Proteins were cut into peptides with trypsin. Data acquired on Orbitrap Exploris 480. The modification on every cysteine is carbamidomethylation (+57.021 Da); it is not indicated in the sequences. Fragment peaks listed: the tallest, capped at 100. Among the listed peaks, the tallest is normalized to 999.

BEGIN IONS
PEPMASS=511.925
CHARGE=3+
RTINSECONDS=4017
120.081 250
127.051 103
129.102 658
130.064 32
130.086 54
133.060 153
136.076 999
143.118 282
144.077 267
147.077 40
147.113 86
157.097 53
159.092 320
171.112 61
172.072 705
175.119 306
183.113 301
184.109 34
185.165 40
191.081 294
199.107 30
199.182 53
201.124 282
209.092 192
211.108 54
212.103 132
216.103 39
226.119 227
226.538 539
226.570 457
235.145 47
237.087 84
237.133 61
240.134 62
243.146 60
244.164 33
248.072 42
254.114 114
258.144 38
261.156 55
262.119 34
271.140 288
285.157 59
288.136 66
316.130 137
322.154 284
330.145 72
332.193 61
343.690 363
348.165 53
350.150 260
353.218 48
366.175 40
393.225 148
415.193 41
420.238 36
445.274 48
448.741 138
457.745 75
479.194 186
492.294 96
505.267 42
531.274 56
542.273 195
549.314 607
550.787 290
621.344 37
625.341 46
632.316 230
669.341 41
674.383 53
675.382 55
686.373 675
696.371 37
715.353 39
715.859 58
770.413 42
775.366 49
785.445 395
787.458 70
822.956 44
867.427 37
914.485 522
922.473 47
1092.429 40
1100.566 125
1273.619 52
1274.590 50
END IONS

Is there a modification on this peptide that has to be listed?
No.

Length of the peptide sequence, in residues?
The peptide is 13 residues long.

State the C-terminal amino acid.
Residue: arginine (R).

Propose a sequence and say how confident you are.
{"NGVYWEVHGGFLR": "confident, 99%"}

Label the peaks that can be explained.
120.081 -> immonium F, 129.102 -> internal GV-CO, 136.076 -> immonium Y, 144.077 -> a2, 157.097 -> internal GV, 159.092 -> immonium W, 172.072 -> b2, 175.119 -> y1, 237.133 -> internal VH, 243.146 -> a3, 254.114 -> b3-NH3, 262.119 -> internal GGF, 271.140 -> b3, 288.136 -> internal WE-CO, 316.130 -> internal WE, 322.154 -> internal YW-CO, 343.690 -> y6++, 348.165 -> internal EVH-H2O, 350.150 -> internal YW, 366.175 -> internal EVH, 393.225 -> y7++, 448.741 -> y8-H2O++, 457.745 -> y8++, 479.194 -> internal YWE, 492.294 -> y4, 542.273 -> y9-NH3++, 549.314 -> y5, 550.787 -> y9++, 632.316 -> y10++, 669.341 -> y6-NH3, 686.373 -> y6, 785.445 -> y7, 914.485 -> y8, 1100.566 -> y9

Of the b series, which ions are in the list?
b2 and b3.